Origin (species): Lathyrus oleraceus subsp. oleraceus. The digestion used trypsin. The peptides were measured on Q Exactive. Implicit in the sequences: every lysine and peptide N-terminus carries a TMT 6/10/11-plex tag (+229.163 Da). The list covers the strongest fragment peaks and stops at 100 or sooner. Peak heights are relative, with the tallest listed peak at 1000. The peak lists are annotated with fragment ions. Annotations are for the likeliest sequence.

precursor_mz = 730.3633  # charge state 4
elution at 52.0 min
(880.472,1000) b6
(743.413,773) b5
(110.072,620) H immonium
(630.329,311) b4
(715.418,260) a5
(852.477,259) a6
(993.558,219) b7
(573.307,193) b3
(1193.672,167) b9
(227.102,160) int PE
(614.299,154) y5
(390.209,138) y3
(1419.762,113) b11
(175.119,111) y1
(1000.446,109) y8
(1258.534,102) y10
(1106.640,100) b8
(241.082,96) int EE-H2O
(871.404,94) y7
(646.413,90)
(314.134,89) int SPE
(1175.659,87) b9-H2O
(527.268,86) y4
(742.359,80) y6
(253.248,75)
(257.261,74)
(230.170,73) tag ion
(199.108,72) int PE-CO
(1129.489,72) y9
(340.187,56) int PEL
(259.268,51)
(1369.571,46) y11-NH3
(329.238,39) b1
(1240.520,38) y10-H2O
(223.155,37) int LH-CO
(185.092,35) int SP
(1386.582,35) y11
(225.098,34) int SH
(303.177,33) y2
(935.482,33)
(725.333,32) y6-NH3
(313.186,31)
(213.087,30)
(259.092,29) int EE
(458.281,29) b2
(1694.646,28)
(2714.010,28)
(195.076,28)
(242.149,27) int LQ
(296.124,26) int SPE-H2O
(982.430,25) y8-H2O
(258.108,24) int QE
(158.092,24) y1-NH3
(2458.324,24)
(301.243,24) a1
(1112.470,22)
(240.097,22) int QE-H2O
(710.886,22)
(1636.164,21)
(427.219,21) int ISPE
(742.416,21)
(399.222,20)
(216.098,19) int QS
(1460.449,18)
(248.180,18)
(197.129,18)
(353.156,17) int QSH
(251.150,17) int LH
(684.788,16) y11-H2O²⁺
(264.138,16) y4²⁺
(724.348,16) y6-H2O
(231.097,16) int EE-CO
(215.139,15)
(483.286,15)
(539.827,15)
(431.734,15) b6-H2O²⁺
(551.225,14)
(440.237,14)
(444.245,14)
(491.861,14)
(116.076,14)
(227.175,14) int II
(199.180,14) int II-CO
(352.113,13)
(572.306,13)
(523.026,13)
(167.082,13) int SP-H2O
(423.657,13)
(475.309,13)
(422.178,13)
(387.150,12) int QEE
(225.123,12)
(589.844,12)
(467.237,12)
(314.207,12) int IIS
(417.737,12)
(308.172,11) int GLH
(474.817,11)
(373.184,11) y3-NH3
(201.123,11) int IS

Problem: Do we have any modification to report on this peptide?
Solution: No, there is none to report.

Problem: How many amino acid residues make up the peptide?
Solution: 23 amino acid residues.

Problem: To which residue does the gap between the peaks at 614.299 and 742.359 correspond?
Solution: A difference of 128.060 is observed; it matches glutamine (Q), residue mass 128.059.

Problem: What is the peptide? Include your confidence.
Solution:
  VEDGLHIISPELQEEEEQSHSQR [99%]

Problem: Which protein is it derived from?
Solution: Legumin B (LEGB, P14594, Pisum sativum), residues 40 to 62; it is shared, with other genes numbering 2.

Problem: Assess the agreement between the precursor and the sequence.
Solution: m/z (calc) = 730.3637; error = -0.5 ppm.

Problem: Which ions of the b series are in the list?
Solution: b1, b2, b3, b4, b5, b6, b7, b8, b9 and b11.

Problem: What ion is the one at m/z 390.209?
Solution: What appears at m/z 390.209 is y3, namely the last 3 residues (SQR), charge 1+.